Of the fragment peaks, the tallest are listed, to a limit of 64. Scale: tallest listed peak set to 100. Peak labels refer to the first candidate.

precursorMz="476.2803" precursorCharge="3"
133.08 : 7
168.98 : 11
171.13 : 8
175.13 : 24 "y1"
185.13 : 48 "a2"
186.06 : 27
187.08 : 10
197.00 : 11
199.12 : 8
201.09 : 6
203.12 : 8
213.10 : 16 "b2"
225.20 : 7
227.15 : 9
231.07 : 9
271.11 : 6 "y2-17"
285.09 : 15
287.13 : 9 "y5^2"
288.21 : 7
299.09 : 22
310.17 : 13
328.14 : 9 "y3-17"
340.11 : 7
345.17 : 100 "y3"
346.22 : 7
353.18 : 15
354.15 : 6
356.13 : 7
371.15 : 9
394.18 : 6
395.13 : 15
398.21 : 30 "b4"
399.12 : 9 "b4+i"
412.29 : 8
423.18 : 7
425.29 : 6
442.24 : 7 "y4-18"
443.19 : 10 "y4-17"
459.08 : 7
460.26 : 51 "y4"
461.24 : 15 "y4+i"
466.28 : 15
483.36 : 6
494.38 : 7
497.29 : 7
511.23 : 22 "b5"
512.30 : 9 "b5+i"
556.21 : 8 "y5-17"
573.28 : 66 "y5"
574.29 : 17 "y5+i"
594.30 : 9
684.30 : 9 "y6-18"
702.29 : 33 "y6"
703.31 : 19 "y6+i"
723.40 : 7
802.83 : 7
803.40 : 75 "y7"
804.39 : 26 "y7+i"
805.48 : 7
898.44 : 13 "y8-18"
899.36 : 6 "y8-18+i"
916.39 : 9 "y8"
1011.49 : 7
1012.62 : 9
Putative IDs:
1) LVGQLLTELDGLR	99%
Theoretical neutral mass: 1425.8191 Da; Precursor error: -0.0 ppm; Observed mass: 1425.819 Da; Residues the ladder does not order: L1-V2, G3-Q4, G11-L12

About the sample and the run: Taxonomy: Trichodesmium erythraeum IMS101. Sample details: strain: IMS101. Enzyme: trypsin. Run on Orbitrap Fusion. Expect fragment mass errors of up to 0.5 m/z.